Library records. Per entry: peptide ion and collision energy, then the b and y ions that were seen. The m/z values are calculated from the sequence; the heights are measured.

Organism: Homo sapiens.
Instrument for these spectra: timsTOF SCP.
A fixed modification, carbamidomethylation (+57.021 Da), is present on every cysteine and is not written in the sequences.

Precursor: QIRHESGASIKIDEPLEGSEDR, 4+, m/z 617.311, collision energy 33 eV
1. 290.15 <279> <y2>
2. 332.68 <266> <b5^2+>
3. 398.25 <340> <b3>
4. 404.71 <131> <b7^2+>
5. 419.19 <362> <y3>
6. 440.23 <218> <b8^2+>
7. 451.71 <388> <y8^2+>
8. 483.74 <247> <b9^2+>
9. 506.22 <343> <y4>
10. 535.31 <276> <b4>
11. 540.28 <426> <b10^2+>
12. 563.24 <1000> <y5>
13. 604.33 <308> <b11^2+>
14. 660.87 <301> <b12^2+>
15. 664.35 <157> <b5>
16. 692.28 <423> <y6>
17. 694.34 <247> <y12^2+>
18. 751.38 <61> <b6>
19. 782.91 <407> <b14^2+>
20. 805.37 <260> <y7>
21. 831.43 <391> <b15^2+>
22. 879.44 <167> <b8>
23. 887.98 <212> <b16^2+>
24. 902.42 <234> <y8>
25. 966.46 <186> <y18^2+>
26. 966.48 <260> <b9>

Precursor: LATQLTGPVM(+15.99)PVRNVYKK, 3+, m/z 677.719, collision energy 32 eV
1. 275.21 <323> <y2>
2. 286.18 <754> <b3>
3. 414.23 <606> <b4>
4. 502.31 <514> <y8^2+>
5. 527.32 <197> <b5>
6. 537.34 <355> <y4>
7. 628.37 <219> <b6>
8. 651.38 <426> <y5>
9. 673.88 <596> <y11^2+>
10. 702.40 <612> <y12^2+>
11. 752.92 <721> <y13^2+>
12. 809.46 <606> <y14^2+>
13. 873.49 <1000> <y15^2+>
14. 924.01 <563> <y16^2+>
15. 959.53 <508> <y17^2+>
16. 1003.60 <279> <y8>

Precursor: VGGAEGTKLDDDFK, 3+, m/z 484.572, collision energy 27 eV
1. 294.18 <606> <y2>
2. 409.21 <205> <y3>
3. 440.72 <612> <y7^2+>
4. 491.25 <388> <y8^2+>
5. 519.76 <505> <y9^2+>
6. 524.24 <134> <y4>
7. 572.27 <417> <b7>
8. 584.28 <469> <y10^2+>
9. 619.80 <531> <y11^2+>
10. 639.26 <208> <y5>
11. 648.31 <437> <y12^2+>
12. 676.82 <1000> <y13^2+>
13. 700.36 <222> <b8>
14. 752.35 <222> <y6>
15. 880.44 <130> <y7>
16. 981.49 <231> <y8>
17. 1038.51 <397> <y9>

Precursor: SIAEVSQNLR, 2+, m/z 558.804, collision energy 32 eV
1. 201.12 <389> <b2>
2. 272.16 <286> <b3>
3. 401.20 <336> <b4>
4. 402.25 <329> <y3>
5. 530.30 <264> <y4>
6. 617.34 <243> <y5>
7. 716.40 <1000> <y6>
8. 845.45 <193> <y7>
9. 916.48 <318> <y8>

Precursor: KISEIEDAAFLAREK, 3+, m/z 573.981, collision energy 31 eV
1. 308.69 <826> <y5^2+>
2. 350.70 <595> <b6^2+>
3. 382.23 <426> <y6^2+>
4. 408.21 <580> <b7^2+>
5. 417.75 <518> <y7^2+>
6. 432.26 <646> <y3>
7. 443.73 <369> <b8^2+>
8. 453.26 <636> <y8^2+>
9. 458.26 <287> <b4>
10. 503.29 <1000> <y4>
11. 552.78 <677> <b10^2+>
12. 571.34 <774> <b5>
13. 575.30 <554> <y10^2+>
14. 616.38 <902> <y5>
15. 631.84 <662> <y11^2+>
16. 696.36 <385> <y12^2+>
17. 700.39 <692> <b6>
18. 739.88 <482> <y13^2+>
19. 763.45 <461> <y6>
20. 796.42 <390> <y14^2+>
21. 815.41 <539> <b7>
22. 834.48 <508> <y7>
23. 886.45 <656> <b8>
24. 905.52 <302> <y8>
25. 957.49 <539> <b9>
26. 1020.55 <169> <y9>
27. 1149.59 <451> <y10>

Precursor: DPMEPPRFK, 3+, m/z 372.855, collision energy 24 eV
1. 274.17 <287> <y4^2+>
2. 294.18 <434> <y2>
3. 322.70 <446> <y5^2+>
4. 450.28 <386> <y3>
5. 452.74 <263> <y7^2+>
6. 473.17 <120> <b4>
7. 501.27 <410> <y8^2+>
8. 547.34 <534> <y4>
9. 644.39 <1000> <y5>
10. 773.43 <287> <y6>
11. 904.47 <231> <y7>

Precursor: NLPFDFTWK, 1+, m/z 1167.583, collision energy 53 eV
1. 434.24 <406> <y3>
2. 581.31 <535> <y4>
3. 734.35 <574> <b6>
4. 835.40 <782> <b7>
5. 940.46 <881> <y7>
6. 1021.48 <1000> <b8>

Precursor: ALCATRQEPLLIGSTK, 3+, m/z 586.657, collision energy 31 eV
1. 248.16 <1000> <y2>
2. 345.16 <406> <b3>
3. 392.21 <605> <y4>
4. 414.76 <735> <y8^2+>
5. 465.73 <843> <b8^2+>
6. 505.30 <497> <y5>
7. 514.25 <557> <b9^2+>
8. 618.38 <589> <y6>
9. 671.89 <579> <y12^2+>
10. 673.35 <362> <b6>
11. 707.41 <687> <y13^2+>
12. 731.47 <384> <y7>
13. 787.42 <870> <y14^2+>
14. 828.52 <519> <y8>
15. 930.45 <297> <b8>
16. 957.56 <557> <y9>

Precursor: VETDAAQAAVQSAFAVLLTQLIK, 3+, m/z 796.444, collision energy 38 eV
1. 602.39 <724> <y5>
2. 828.56 <632> <y7>
3. 857.40 <684> <b9>
4. 927.62 <1000> <y8>

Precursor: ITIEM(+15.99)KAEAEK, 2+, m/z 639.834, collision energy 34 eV
1. 347.19 <240> <y3>
2. 547.27 <1000> <y5>
3. 675.37 <693> <y6>
4. 803.43 <987> <b7>
5. 822.40 <320> <y7>
6. 1064.53 <240> <y9>

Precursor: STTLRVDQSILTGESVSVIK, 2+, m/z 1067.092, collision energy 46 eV
1. 446.30 <946> <y4>
2. 632.40 <587> <y6>
3. 773.42 <598> <b7>
4. 818.46 <457> <y8>
5. 1101.59 <424> <b10>
6. 1145.68 <1000> <y11>

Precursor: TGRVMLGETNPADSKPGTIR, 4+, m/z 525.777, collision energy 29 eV
1. 272.17 <165> <y5^2+>
2. 288.20 <142> <y2>
3. 315.18 <102> <b3>
4. 358.20 <25> <b7^2+>
5. 379.73 <269> <y7^2+>
6. 389.25 <108> <y3>
7. 414.25 <142> <b4>
8. 437.24 <163> <y8^2+>
9. 446.27 <124> <y4>
10. 472.76 <252> <y9^2+>
11. 473.24 <83> <b9^2+>
12. 521.29 <1000> <y10^2+>
13. 530.27 <75> <b10^2+>
14. 543.32 <713> <y5>
15. 545.29 <589> <b5>
16. 578.31 <256> <y11^2+>
17. 578.79 <135> <b11^2+>
18. 628.83 <165> <y12^2+>
19. 658.37 <277> <b6>
20. 671.42 <118> <y6>
21. 693.35 <115> <y13^2+>
22. 715.39 <418> <b7>
23. 721.87 <159> <y14^2+>
24. 758.45 <130> <y7>
25. 778.41 <104> <y15^2+>
26. 844.43 <137> <b8>
27. 873.48 <66> <y8>
28. 944.52 <107> <y9>
29. 945.48 <127> <b9>
30. 963.49 <57> <b19^2+>
31. 971.51 <88> <y18^2+>
32. 1041.57 <57> <y10>
33. 1059.53 <46> <b10>
34. 1156.58 <28> <b11>
35. 1227.61 <78> <b12>